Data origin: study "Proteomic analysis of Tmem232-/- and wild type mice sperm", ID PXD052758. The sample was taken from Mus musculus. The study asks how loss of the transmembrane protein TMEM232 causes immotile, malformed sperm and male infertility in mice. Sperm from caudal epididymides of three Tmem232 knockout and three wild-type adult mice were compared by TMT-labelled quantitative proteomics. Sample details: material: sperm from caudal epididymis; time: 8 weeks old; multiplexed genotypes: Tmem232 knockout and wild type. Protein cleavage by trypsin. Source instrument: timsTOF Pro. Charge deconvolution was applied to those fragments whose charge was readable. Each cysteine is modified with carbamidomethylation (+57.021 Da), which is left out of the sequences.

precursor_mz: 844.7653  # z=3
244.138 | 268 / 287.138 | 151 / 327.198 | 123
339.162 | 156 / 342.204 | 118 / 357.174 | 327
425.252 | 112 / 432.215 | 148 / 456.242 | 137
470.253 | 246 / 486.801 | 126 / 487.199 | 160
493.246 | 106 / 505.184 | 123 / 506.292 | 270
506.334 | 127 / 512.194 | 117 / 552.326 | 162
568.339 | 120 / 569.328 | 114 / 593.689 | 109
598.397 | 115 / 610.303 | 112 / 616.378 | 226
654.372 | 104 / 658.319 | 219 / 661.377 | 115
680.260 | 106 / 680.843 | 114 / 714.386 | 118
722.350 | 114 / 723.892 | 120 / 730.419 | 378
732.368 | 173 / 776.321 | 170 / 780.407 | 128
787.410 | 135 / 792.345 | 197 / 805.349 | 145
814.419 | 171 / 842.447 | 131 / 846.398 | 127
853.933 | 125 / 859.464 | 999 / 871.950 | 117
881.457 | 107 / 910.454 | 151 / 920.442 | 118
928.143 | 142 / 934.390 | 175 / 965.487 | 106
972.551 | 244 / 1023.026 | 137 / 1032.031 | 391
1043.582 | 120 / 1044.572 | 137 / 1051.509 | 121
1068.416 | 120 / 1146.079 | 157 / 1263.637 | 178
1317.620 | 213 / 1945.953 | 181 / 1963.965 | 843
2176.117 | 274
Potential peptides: {"ELNLVQEENKYEAIENTVLQR": "99%"}
Modified residues: none
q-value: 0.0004
Source protein: Dynein axonemal intermediate chain 7 (Dnai7, Q6TDU8)
Neutral mass: 2531.274 Da
Stretches of unproven order: E1-N3, Q6-E7, E8-Y11, T17-R21
Assignments:
- b3-H2O, 339.162
- b3, 357.174
- b4, 470.253
- b5, 569.328
- y5, 616.378
- b11(2+), 680.843
- y12-NH3(2+), 723.892
- y6, 730.419
- y13-H2O(2+), 780.407
- y7-NH3, 842.447
- y14(2+), 853.933
- y7, 859.464
- y8, 972.551
- y17-H2O(2+), 1023.026
- y17(2+), 1032.031
- y9, 1043.582
- b9-H2O, 1051.509
- y16-H2O, 1945.953
- y16, 1963.965
- y18, 2176.117